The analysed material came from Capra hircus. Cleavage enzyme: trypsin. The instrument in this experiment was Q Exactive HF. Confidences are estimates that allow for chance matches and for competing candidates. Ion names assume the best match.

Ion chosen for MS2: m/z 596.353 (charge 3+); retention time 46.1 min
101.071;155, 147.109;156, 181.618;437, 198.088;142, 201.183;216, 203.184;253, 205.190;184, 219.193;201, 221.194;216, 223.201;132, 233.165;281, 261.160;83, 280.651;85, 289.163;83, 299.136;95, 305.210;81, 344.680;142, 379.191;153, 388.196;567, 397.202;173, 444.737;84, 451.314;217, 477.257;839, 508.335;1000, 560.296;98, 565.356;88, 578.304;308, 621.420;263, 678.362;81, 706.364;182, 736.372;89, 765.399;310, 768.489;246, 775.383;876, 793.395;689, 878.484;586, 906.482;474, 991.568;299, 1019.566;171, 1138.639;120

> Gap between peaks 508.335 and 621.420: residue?
Peak-to-peak difference 113.085; matches leucine or isoleucine (L/I), residue mass 113.084.

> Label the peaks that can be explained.
451.314 is y1; 508.335 is y2; 621.420 is y3; 768.489 is y4; 477.257 is b1; 578.304 is b2; 706.364 is b3; 793.395 is b4; 906.482 is b5; 1019.566 is b6; 560.296 is b2-H2O; 775.383 is b4-H2O; 678.362 is a3; 765.399 is a4; 878.484 is a5; 991.568 is a6; 233.165 is int. IF-CO; 261.160 is int. IF; 101.071 is Imm-Q; 305.210 is whole tag

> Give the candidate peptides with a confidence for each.
(itraq8)-D(cam)TQSIIFLGK(itraq8) (prob. 90%)

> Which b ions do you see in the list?
b1, b2, b3, b4, b5 and b6.

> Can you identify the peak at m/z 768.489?
The peak at m/z 768.489 belongs to y4, i.e. the last 4 residues (FLGK), charge 1+.